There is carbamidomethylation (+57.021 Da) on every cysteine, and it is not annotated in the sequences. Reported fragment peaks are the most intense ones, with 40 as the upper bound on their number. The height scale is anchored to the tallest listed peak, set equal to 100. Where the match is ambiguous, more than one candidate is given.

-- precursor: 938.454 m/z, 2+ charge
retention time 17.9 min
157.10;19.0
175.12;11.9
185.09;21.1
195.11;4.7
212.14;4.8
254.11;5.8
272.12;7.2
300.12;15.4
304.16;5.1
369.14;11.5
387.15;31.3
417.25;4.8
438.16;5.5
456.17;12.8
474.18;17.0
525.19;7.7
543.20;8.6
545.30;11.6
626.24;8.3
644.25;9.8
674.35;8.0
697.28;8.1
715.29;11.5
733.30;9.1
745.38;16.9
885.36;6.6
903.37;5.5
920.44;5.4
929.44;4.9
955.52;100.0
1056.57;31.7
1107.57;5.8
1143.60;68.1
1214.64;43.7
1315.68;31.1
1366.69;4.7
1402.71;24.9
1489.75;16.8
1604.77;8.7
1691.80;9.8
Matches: not identified
Measured neutral mass: 1874.893 Da

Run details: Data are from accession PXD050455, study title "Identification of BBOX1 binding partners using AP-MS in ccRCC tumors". Sample origin: Homo sapiens. Sample conditions: material: cell-derived xenograft tumor; extract: HA-agarose immunoprecipitate, tryptic digest. Proteolysis was carried out with trypsin. Acquisition: HCD on Q Exactive HF.